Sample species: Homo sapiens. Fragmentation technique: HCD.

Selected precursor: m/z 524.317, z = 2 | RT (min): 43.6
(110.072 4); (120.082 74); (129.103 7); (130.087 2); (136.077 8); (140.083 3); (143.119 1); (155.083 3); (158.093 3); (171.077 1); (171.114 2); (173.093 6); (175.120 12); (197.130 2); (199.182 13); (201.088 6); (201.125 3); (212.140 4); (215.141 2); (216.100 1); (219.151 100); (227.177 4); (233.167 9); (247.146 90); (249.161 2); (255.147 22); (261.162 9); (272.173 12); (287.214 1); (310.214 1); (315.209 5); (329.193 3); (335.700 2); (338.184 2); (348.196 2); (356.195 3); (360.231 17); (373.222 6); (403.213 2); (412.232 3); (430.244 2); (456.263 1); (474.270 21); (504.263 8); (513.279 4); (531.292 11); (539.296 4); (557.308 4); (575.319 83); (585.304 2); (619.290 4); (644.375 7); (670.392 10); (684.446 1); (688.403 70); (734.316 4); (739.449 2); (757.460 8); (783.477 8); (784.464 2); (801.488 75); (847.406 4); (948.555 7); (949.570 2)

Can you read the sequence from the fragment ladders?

For precursor m/z 524.317 and charge 2+: neutral mass 1046.619 Da.

y ions: C-terminus first, starting mass water plus a proton (19.018):
y1 175.120: +156.102 = R
y2 272.173: +97.053 = P
y3 373.222: +101.049 = T
y4 474.270: +101.048 = T
y5 575.319: +101.049 = T
y6 688.403: +113.084 = L/I
y7 801.488: +113.085 = L/I
y8 948.555: +147.067 = F
End of the y ladder to MH+: 99.07 = V

b series, N-terminal residue first, counted from a proton (1.007):
b2 247.146: +246.139 = a gap (could be F + V, in either order)
b3 360.231: +113.085 = L/I

Peptide matched to the spectrum: VFLLTTTPR, computed mass 1046.612 Da. The mass differences alone cannot distinguish L from I.

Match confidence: 99%
Fragment assignments: 120.082: Imm-F, 158.093: y1-NH3+, 175.120: y1+, 197.130: int LT-H2O, 199.182: int LL-CO, 215.141: int LT, 219.151: a2+, 227.177: int LL, 233.167: int FL-CO, 247.146: b2+, 255.147: y2-NH3+, 261.162: int FL, 272.173: y2+, 335.700: y6-H2O++, 356.195: y3-NH3+, 360.231: b3+, 373.222: y3+, 456.263: y4-H2O+, 474.270: y4+, 557.308: y5-H2O+, 575.319: y5+, 670.392: y6-H2O+, 688.403: y6+, 783.477: y7-H2O+, 784.464: y7-NH3+, 801.488: y7+, 948.555: y8+